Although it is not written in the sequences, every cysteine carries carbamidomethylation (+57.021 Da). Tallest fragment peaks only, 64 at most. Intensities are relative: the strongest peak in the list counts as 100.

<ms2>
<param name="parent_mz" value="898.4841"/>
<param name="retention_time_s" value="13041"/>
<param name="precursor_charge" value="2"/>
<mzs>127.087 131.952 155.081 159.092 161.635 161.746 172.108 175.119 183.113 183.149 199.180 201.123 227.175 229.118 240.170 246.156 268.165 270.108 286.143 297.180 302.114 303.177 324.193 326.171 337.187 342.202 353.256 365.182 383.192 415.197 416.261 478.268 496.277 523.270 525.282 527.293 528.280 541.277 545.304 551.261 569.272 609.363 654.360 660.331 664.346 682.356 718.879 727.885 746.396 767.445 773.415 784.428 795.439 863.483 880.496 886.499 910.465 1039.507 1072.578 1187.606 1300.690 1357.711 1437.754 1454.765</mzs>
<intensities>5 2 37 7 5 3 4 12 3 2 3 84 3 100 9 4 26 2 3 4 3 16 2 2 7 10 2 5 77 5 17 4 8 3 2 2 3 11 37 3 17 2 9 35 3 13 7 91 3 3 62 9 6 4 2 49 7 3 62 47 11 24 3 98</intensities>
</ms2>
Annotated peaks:
175.119	y1 +R
246.156	y2 +A
303.177	y3 +G
416.261	y4 +L
545.304	y5 +E
660.331	y6 +D
773.415	y7 +L
886.499	y8 +L
1072.578	y9 +W
1187.606	y10 +D
1300.690	y11 +L
1357.711	y12 +G
1454.765	y13 +P
727.885	y13(2+)
784.428	y14(2+) +L
229.118	b2 +DL
342.202	b3 +L
496.277	b5 +PG
609.363	b6 +L
910.465	b8 +DW
527.293	y5-18
528.280	y5-17
718.879	y13-18(2+)
324.193	b3-18
478.268	b5-18
201.123	a2
127.087	internal PG-28
155.081	internal PG
199.180	internal LL-28
227.175	internal LL
268.165	internal LPG
302.114	internal DW
383.192	internal PGLD
415.197	internal LDW
569.272	internal PGLDW
682.356	internal PGLDWL
159.092	W immonium
Candidate: DLLPGLDWLLDELGAR (99%)
Modifications: none | Chemical formula: C82H130N20O25 | Theoretical neutral mass: 1794.9516 Da | Precursor error: +1.1 ppm | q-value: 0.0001

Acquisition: The sample under study is from Taeniopygia guttata. The sample was digested using trypsin. Instrument and fragmentation method: Q Exactive, HCD.